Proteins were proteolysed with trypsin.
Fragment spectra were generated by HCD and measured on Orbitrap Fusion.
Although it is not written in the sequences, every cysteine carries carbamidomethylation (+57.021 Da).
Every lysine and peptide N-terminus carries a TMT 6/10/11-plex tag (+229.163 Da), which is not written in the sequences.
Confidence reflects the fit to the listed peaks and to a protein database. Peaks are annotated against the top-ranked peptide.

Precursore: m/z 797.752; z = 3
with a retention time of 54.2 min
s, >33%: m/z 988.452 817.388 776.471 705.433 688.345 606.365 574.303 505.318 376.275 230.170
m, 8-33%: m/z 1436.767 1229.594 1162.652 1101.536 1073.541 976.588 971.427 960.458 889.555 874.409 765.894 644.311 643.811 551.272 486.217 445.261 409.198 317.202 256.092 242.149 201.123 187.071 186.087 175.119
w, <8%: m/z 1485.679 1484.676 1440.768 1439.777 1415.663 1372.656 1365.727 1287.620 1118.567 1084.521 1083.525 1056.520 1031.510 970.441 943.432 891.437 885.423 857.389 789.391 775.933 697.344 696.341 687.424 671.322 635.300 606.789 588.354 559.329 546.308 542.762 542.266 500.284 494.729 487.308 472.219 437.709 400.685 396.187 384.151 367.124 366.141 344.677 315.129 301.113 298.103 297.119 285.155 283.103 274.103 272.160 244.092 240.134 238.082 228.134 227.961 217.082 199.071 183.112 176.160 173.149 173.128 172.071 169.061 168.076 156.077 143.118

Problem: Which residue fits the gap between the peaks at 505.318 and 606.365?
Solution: Observed 101.047, residue mass 101.048, matched to threonine (T).

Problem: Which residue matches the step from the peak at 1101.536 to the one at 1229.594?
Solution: The observed gap, 128.058, agrees with the residue mass of glutamine (Q), 128.059.

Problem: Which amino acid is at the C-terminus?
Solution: Lysine, written K.

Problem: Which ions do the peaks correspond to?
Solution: {"y(1)": 376.275, "y(2)": 505.318, "y(3)": 606.365, "y(4)": 705.433, "y(5)": 776.471, "y(6)": 889.555, "y(7)": 976.588, "y(9)": 1162.652, "b(1)": 317.202, "b(2)": 445.261, "b(3)": 574.303, "b(4)": 688.345, "b(5)": 817.388, "b(6)": 874.409, "b(7)": 988.452, "b(8)": 1101.536, "b(9)": 1229.594, "b(11)": 1415.663, "y(2)-H2O": 487.308, "y(3)-H2O": 588.354, "y(4)-H2O": 687.424, "b(4)-NH3": 671.322, "b(6)-NH3": 857.389, "b(7)-H2O": 970.441, "b(7)-NH3": 971.427, "b(8)-H2O": 1083.525, "b(12)-H2O": 1484.676, "a(3)": 546.308, "a(5)": 789.391, "a(7)": 960.458, "a(8)": 1073.541, "int EG-H2O": 169.061, "int GN": 172.071, "int SL-CO": 173.128, "int SL-H2O": 183.112, "int QG": 186.087, "int EG": 187.071, "int ES-H2O": 199.071, "int SL": 201.123, "int ES": 217.082, "int NL": 228.134, "int LQ": 242.149, "int EN": 244.092, "int GES-H2O": 256.092, "int SLA": 272.160, "int GES": 274.103, "int NEG-H2O": 283.103, "int GNL": 285.155, "int QGE-H2O": 297.119, "int NEG": 301.113, "int QGE": 315.129, "tag ion": 230.170, "b(8)-H2O iso1": 1084.521, "b(12)-H2O iso1": 1485.679}

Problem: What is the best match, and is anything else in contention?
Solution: SQENEGNLQGESLAVTEK (0.99)

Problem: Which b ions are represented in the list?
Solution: b1, b2, b3, b4, b5, b6, b7, b8, b9 and b11.

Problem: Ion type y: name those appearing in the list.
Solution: y1, y2, y3, y4, y5, y6, y7 and y9.